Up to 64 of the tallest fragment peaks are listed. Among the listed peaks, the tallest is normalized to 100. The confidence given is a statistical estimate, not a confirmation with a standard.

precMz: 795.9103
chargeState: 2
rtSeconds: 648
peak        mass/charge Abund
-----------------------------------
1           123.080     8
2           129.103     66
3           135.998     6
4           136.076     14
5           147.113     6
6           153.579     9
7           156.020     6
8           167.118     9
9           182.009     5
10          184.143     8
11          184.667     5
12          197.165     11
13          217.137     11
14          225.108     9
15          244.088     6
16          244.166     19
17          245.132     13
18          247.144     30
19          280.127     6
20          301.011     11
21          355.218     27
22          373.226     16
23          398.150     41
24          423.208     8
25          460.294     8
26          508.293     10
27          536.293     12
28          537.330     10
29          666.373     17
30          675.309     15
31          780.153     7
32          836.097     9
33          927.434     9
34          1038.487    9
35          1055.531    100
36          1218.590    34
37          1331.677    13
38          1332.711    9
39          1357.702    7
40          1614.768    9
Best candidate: KMLYPYEERHPK
Est. probability: 99%
Modified residues: none
Molecular formula: C73H111N19O19S
Precursor error: +2.3 ppm
Explained intensity: 64%
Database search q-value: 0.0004
Precursor neutral mass: 1589.806 Da
Order not fixed by the main ion series: K1-M2, P5-E7, R9-H10
Peak annotations:
129.103 → y1-18
136.076 → imm. Y
147.113 → y1
217.137 → int. ML-28
244.166 → y2
245.132 → int. ML
355.218 → b3-18
373.226 → b3
423.208 → int. ERH
508.293 → a4
536.293 → b4
537.330 → y4
666.373 → y5
675.309 → int. PYEER
1038.487 → y8-17
1055.531 → y8
1218.590 → y9
1331.677 → y10

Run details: Source species: Nitrospira moscoviensis. Protein cleavage by trypsin. These spectra were measured on Q Exactive.